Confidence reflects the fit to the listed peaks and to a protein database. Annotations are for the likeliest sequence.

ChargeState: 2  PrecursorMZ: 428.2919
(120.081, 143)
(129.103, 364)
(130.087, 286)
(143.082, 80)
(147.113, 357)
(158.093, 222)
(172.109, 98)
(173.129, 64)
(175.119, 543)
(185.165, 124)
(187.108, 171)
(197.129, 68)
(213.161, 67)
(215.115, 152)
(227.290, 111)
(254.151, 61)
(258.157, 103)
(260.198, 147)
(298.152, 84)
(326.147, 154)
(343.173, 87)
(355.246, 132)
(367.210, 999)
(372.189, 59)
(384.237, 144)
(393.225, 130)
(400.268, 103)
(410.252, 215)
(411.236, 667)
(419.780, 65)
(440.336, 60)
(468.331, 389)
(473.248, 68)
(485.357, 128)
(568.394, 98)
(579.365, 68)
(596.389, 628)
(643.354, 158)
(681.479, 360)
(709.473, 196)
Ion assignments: 147.113 -> y1; 260.198 -> y2; 355.246 -> b3; 468.331 -> b4; 596.389 -> b5; 709.473 -> b6; 129.103 -> y1-H2O; 130.087 -> y1-NH3; 579.365 -> b5-NH3; 440.336 -> a4; 568.394 -> a5; 681.479 -> a6; 419.780 -> parent-NH3^2+
Matches:
- RVVLQLK, 95%
Formula: C39H74N12O9
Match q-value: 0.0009
Order not shown by the fragments: R1-V3

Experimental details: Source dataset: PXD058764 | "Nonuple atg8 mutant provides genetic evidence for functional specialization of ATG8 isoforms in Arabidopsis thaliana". The sample was sourced from Arabidopsis thaliana. Recorded for this sample: strain: Col-0; material: seedlings, 7-day-old; extract: streptavidin pull-down of biotinylated proteins, on-bead trypsin digest. The digestion used trypsin. MS2 spectra: HCD, acquired on Orbitrap Exploris 480.